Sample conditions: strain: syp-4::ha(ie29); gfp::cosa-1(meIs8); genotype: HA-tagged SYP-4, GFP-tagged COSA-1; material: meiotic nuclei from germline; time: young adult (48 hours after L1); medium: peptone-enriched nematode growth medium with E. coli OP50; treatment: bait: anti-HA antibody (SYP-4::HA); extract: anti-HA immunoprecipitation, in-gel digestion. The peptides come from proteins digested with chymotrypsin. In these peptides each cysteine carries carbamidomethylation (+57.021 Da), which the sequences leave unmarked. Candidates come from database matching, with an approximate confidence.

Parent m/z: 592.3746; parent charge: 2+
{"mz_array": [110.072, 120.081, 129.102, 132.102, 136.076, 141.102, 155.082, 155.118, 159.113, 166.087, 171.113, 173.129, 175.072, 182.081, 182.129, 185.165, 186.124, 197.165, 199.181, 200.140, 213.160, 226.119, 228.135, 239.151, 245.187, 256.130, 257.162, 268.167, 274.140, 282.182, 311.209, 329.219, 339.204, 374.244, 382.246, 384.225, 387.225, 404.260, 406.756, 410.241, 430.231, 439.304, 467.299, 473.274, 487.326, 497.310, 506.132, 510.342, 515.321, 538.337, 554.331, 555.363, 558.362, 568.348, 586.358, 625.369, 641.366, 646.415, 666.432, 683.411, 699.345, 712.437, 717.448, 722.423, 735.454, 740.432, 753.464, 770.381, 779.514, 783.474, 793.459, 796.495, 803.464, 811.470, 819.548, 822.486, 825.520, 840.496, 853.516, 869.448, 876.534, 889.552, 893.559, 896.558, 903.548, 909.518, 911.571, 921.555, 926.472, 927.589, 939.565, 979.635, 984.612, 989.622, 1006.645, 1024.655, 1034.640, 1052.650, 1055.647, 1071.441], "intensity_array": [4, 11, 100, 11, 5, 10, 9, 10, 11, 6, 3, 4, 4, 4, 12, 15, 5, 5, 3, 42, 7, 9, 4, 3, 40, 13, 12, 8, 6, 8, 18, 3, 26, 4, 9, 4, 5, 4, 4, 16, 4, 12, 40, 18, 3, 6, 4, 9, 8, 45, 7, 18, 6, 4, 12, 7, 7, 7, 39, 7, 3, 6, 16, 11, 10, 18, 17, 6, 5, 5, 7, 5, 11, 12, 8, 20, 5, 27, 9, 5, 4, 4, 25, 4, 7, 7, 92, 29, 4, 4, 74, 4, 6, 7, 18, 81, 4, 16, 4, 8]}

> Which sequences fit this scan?
KAGPIAKSSVIL [confident]

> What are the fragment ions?
132.102	y1
245.187	y2
646.415	y6
717.448	y7
927.589	y9
984.612	y10
1055.647	y11
200.140	b2
257.162	b3
467.299	b5
538.337	b6
666.432	b7
753.464	b8
840.496	b9
939.565	b10
1052.650	b11
182.129	b2-H2O
239.151	b3-H2O
735.454	b8-H2O
822.486	b9-H2O
921.555	b10-H2O
1034.640	b11-H2O
439.304	a5
510.342	a6
911.571	a10
1024.655	a11
226.119	internal AGP
256.130	internal SSV-H2O
268.167	internal GPI
274.140	internal SSV
282.182	internal PIA
339.204	internal AGPI
387.225	internal SSVI
497.310	internal PIAKS

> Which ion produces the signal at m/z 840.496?
For m/z 840.496, the assignment is b9: the first 9 residues (KAGPIAKSS), charge 1+.

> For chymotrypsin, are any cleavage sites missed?
None.

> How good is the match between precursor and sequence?
The theoretical value, m/z 592.3741, yields a relative error of +0.9 ppm.

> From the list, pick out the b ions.
b2, b3, b5, b6, b7, b8, b9, b10 and b11.